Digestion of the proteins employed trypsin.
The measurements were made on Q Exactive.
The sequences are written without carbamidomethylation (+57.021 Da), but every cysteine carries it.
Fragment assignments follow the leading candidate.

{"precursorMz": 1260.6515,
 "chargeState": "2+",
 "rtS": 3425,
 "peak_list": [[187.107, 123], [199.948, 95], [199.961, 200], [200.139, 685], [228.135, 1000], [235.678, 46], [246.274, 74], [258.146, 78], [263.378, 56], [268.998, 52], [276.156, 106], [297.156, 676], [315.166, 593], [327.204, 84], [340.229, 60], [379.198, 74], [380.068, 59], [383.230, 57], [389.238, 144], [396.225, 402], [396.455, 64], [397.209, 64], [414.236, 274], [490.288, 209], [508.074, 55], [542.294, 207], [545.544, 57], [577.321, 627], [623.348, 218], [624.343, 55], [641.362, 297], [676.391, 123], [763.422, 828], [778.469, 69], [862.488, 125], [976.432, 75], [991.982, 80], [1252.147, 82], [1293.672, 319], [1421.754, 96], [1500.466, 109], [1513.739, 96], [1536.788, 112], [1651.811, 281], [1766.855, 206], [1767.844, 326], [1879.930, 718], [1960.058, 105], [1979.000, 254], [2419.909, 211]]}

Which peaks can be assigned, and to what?
187.107 internal SV, 200.139 a2, 228.135 b2, 258.146 y2-H2O, 276.156 y2, 297.156 b3-H2O, 315.166 b3, 327.204 internal VQV, 389.238 y3, 396.225 b4-H2O, 397.209 b4-NH3, 414.236 b4, 490.288 y4, 542.294 b5, 577.321 y5, 623.348 b6-H2O, 624.343 b6-NH3, 641.362 b6, 676.391 y6, 763.422 y7, 862.488 y8, 1252.147 precursor-NH3++, 1293.672 y12, 1421.754 y13, 1536.788 y14, 1651.811 y15, 1766.855 y16, 1767.844 y16 13C, 1879.930 y17, 1979.000 y18

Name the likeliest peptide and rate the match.
NISVQVIDDDKGCTLVSVSTLEK
Est. probability: 99%

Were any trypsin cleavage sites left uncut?
1 found, after K11.

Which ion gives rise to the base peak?
The ion at m/z 228.135 is b2, corresponding to the first 2 residues (NI), charge 1+.

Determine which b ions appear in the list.
b2, b3, b4, b5 and b6.

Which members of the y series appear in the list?
y2, y3, y4, y5, y6, y7, y8, y12, y13, y14, y15, y16, y17 and y18.